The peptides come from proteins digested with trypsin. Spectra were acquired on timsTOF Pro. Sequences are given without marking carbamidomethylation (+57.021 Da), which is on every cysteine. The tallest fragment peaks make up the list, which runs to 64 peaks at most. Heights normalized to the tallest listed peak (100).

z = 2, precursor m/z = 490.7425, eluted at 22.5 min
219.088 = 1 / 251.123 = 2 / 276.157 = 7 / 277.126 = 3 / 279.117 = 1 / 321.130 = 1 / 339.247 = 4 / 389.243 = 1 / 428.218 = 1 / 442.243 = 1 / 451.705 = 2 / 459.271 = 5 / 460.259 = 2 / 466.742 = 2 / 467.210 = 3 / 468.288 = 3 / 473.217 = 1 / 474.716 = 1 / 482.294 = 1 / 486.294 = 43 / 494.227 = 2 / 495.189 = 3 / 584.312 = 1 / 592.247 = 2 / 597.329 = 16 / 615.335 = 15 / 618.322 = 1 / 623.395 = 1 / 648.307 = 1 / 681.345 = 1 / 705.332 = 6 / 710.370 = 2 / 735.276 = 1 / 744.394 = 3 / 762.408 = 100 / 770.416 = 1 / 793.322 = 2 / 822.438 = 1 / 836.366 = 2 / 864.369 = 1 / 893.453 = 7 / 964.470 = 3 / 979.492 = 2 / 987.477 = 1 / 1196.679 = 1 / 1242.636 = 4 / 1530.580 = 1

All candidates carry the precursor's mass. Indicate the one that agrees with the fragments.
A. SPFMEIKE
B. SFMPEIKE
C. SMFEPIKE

C - SMFEPIKE. Series b and y, matched ions: 5 for A, 6 for B and 9 for C.

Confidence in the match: 0.99
Peak identities: [(251.123, "int(MF-CO)"), (276.157, "y2"), (279.117, "int(MF)"), (389.243, "y3"), (468.288, "y4-H2O"), (486.294, "y4"), (495.189, "b4"), (592.247, "b5"), (597.329, "y5-H2O"), (615.335, "y5"), (705.332, "b6"), (744.394, "y6-H2O"), (762.408, "y6"), (893.453, "y7")]